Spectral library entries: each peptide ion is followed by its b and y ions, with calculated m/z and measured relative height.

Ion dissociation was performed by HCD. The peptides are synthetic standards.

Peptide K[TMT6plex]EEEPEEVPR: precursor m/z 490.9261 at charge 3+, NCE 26
{175.119, 0.010} <y1>
{244.158, 0.030} <b2(2+)>
{272.172, 0.100} <y2>
{308.679, 0.040} <b3(2+)>
{363.693, 1.000} <y6(2+)>
{371.240, 0.060} <y3>
{373.200, 0.040} <b4(2+)>
{421.727, 0.010} <b5(2+)>
{487.308, 0.320} <b2>
{500.283, 0.160} <y4>
{616.350, 0.300} <b3>
{629.325, 0.130} <y5>
{726.378, 0.530} <y6>
{745.393, 0.490} <b4>
{855.421, 0.020} <y7>

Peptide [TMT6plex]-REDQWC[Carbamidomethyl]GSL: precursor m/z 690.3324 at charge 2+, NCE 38
{132.102, 0.229} <y1>
{219.134, 0.281} <y2>
{276.155, 0.052} <y3>
{379.703, 0.448} <b4(2+)>
{386.271, 0.146} <b1>
{436.186, 0.146} <y4>
{472.743, 0.229} <b5(2+)>
{515.314, 0.052} <b2>
{552.758, 0.563} <b6(2+)>
{581.269, 0.635} <b7(2+)>
{622.265, 0.042} <y5>
{624.785, 0.427} <b8(2+)>
{630.341, 1.000} <b3>
{750.324, 0.042} <y6>
{758.399, 0.323} <b4>
{944.479, 0.177} <b5>
{1104.509, 0.062} <b6>
{1161.531, 0.073} <b7>

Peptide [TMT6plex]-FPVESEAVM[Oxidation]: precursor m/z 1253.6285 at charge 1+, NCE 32
{166.053, 0.030} <y1>
{265.122, 0.030} <y2>
{336.159, 0.010} <y3>
{377.239, 1.000} <b1>
{474.291, 0.140} <b2>
{573.360, 0.340} <b3>
{702.402, 0.580} <b4>
{789.434, 0.260} <b5>
{877.397, 0.060} <y8>
{918.477, 0.720} <b6>
{989.514, 0.840} <b7>
{1088.583, 0.460} <b8>

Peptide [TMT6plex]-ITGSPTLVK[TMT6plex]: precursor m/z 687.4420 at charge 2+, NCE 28
{343.254, 1.000} <b1>
{376.276, 0.830} <y1>
{393.768, 0.040} <y5(2+)>
{444.302, 0.360} <b2>
{475.344, 0.240} <y2>
{501.323, 0.170} <b3>
{588.355, 0.710} <b4>
{689.476, 0.070} <y4>
{786.529, 0.620} <y5>
{873.561, 0.060} <y6>
{899.540, 0.180} <b7>
{930.582, 0.240} <y7>
{998.608, 0.260} <b8>
{1031.630, 0.640} <y8>

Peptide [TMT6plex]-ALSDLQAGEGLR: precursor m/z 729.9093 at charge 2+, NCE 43
{175.119, 0.720} <y1>
{288.203, 0.050} <y2>
{301.207, 0.740} <b1>
{345.224, 0.470} <y3>
{414.291, 0.320} <b2>
{474.267, 0.030} <y4>
{501.323, 0.100} <b3>
{531.289, 0.100} <y5>
{602.326, 0.090} <y6>
{616.350, 1.000} <b4>
{729.434, 0.280} <b5>
{843.468, 0.550} <y8>
{857.493, 0.200} <b6>
{928.530, 0.050} <b7>
{958.495, 0.050} <y9>
{985.552, 0.060} <b8>
{1045.527, 0.130} <y10>
{1114.594, 0.030} <b9>
{1158.611, 0.100} <y11>
{1171.616, 0.020} <b10>
{1284.700, 0.060} <b11>

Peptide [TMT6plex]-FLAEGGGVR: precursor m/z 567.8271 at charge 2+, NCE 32
{175.119, 0.650} <y1>
{274.187, 0.010} <y2>
{331.209, 0.020} <y3>
{377.239, 0.420} <b1>
{388.230, 0.020} <y4>
{445.252, 0.610} <y5>
{490.323, 0.300} <b2>
{561.360, 0.390} <b3>
{574.294, 0.170} <y6>
{645.331, 0.430} <y7>
{690.402, 0.530} <b4>
{747.424, 0.110} <b5>
{758.416, 0.630} <y8>
{804.445, 0.200} <b6>
{861.467, 1.000} <b7>
{960.535, 0.380} <b8>

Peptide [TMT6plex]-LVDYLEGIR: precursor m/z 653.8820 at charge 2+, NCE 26
{175.119, 0.180} <y1>
{343.254, 0.190} <b1>
{345.224, 0.470} <y3>
{442.323, 0.090} <b2>
{557.350, 1.000} <b3>
{720.413, 0.070} <b4>
{750.414, 0.930} <y6>
{833.497, 0.100} <b5>
{865.441, 0.100} <y7>
{962.540, 0.490} <b6>
{964.510, 0.290} <y8>
{1019.561, 0.160} <b7>
{1132.645, 0.190} <b8>

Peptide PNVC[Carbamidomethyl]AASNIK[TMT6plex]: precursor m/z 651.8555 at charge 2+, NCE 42
{212.103, 1.000} <b2>
{311.171, 0.250} <b3>
{376.276, 0.490} <y1>
{471.202, 0.040} <b4>
{489.360, 0.200} <y2>
{603.403, 0.150} <y3>
{690.435, 0.230} <y4>
{761.472, 0.180} <y5>
{832.509, 0.130} <y6>
{992.540, 0.100} <y7>
{1091.608, 0.020} <y8>

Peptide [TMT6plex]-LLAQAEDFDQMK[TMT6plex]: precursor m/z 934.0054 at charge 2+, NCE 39
{343.254, 1.000} <b1>
{376.276, 0.460} <y1>
{456.338, 0.640} <b2>
{507.316, 0.220} <y2>
{527.375, 0.420} <b3>
{635.375, 0.410} <y3>
{655.434, 0.330} <b4>
{726.471, 0.130} <b5>
{750.402, 0.090} <y4>
{855.514, 0.070} <b6>
{897.470, 0.140} <y5>
{970.541, 0.150} <b7>
{1012.497, 0.070} <y6>
{1117.609, 0.020} <b8>
{1141.540, 0.050} <y7>
{1212.577, 0.070} <y8>
{1232.636, 0.110} <b9>
{1340.635, 0.030} <y9>
{1360.695, 0.030} <b10>
{1411.672, 0.050} <y10>
{1491.735, 0.010} <b11>
{1524.757, 0.040} <y11>

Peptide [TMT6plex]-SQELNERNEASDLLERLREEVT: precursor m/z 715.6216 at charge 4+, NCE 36
{120.066, 0.062} <y1>
{445.261, 0.062} <b2>
{451.756, 0.125} <y7(2+)>
{574.303, 0.250} <b3>
{629.362, 0.812} <y10(2+)>
{665.333, 0.188} <b9(2+)>
{687.387, 0.125} <b4>
{700.852, 0.125} <b10(2+)>
{705.361, 0.125} <b16(3+)>
{762.728, 0.125} <y19(3+)>
{765.910, 0.188} <y13(2+)>
{801.430, 0.062} <b5>
{801.881, 1.000} <b12(2+)>
{858.424, 0.125} <b13(2+)>
{887.453, 0.125} <y15(2+)>